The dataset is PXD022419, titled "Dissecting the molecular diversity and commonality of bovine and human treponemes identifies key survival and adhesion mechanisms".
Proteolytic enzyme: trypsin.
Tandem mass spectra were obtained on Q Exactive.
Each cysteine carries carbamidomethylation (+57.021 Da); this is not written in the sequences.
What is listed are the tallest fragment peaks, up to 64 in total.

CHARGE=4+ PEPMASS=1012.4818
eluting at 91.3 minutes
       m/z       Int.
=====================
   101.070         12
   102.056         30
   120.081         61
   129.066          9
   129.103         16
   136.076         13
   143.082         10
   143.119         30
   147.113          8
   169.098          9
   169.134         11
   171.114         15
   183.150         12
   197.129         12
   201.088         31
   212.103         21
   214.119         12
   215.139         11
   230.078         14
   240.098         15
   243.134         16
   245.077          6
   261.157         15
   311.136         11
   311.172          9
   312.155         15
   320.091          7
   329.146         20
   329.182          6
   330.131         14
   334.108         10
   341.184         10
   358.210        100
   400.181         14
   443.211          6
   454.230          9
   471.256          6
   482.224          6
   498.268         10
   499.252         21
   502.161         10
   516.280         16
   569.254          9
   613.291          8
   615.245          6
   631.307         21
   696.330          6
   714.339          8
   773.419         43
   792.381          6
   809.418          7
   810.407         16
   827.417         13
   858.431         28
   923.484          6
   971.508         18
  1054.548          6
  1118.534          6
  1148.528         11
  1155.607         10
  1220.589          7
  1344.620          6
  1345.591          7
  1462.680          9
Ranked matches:
* AVDNVNTIIAEELEGM(ox)DALEQAEIDQTM(ox)LNLDGTPNK, probable
Mods: oxidation on M16 and oxidation on M28
Molecular formula: C168H276N44O67S2
Matched intensity: 69%
Bond coverage: 15 of 36
Protein match: Enolase (eno, A0AA87NK67)
Order taken from the database: A1-V2, D3-N4, I9-I24, D25-T27, N30-L31, G33-T34
Labelled peaks:
| m/z | ion |
|---|---|
| 147.113 | y1 +K |
| 261.157 | y2 +N |
| 358.210 | y3 +P |
| 516.280 | y5 +GT |
| 631.307 | y6 +D |
| 858.431 | y8 +NL |
| 971.508 | y9 +L |
| 1118.534 | y10 +M(ox) |
| 1462.680 | y13 +DQT |
| 171.114 | b2 +AV |
| 400.181 | b4 +DN |
| 499.252 | b5 +V |
| 613.291 | b6 +N |
| 714.339 | b7 +T |
| 827.417 | b8 +I |
| 129.103 | y1-H2O |
| 341.184 | y3-NH3 |
| 498.268 | y5-H2O |
| 1054.548 | y10-CH4SO |
| 482.224 | b5-NH3 |
| 696.330 | b7-H2O |
| 809.418 | b8-H2O |
| 810.407 | b8-NH3 |
| 923.484 | b9-NH3 |
| 143.119 | a2 |
| 471.256 | a5 |
| 197.129 | TI-H2O internal |
| 201.088 | AE internal |
| 212.103 | PN internal |
| 214.119 | NV internal |
| 215.139 | TI internal |
| 230.078 | DN internal |
| 243.134 | EL internal |
| 311.172 | NTI-H2O internal |
| 320.091 | GM(ox)D internal |
| 329.146 | VDN internal |
| 329.182 | NTI internal |
| 330.131 | AEE internal |
| 334.108 | EGM(ox) internal |
| 443.211 | IAEE internal |
| 101.070 | Imm-Q |
| 102.056 | Imm-E |